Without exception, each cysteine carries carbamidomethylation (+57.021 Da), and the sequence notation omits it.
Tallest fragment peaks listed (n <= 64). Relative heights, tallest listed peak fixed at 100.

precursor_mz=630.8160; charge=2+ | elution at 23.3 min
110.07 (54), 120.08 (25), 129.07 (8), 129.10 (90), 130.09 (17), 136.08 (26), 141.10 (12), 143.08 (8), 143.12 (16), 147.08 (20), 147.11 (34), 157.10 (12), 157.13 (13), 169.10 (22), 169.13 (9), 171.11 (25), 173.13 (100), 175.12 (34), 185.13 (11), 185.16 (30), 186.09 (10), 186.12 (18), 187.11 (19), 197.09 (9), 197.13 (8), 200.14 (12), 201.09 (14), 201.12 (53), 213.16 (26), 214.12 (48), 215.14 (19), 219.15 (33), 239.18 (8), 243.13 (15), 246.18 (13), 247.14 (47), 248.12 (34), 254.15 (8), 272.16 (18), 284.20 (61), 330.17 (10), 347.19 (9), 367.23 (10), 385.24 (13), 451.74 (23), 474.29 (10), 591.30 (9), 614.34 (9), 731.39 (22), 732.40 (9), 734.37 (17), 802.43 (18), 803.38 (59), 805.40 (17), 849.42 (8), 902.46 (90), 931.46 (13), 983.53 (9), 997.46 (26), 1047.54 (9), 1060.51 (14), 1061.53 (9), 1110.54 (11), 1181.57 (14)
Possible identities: {"SLEEAGAEVEVK": "99%"}
Modified residues: none; Monoisotopic mass: 1259.6245 Da; Precursor mass error: -5.6 ppm; Explained intensity: 28%; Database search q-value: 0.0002
Interpreted peaks:
y1: 147.11
y2: 246.18
y4: 474.29
y7: 731.39
y8: 802.43
y9: 931.46
y10: 1060.51
b2: 201.12
b3: 330.17
y1-H2O: 129.10
y1-NH3: 130.09
b10-H2O: 997.46
a2: 173.13

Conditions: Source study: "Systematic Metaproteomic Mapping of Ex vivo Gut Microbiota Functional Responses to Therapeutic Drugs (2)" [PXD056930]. Conditions of this sample: organism: human gut metagenome; material: feces (ex vivo cultured gut microbiota). Cleaved with trypsin. MS2 spectra: HCD, acquired on Orbitrap Exploris 480.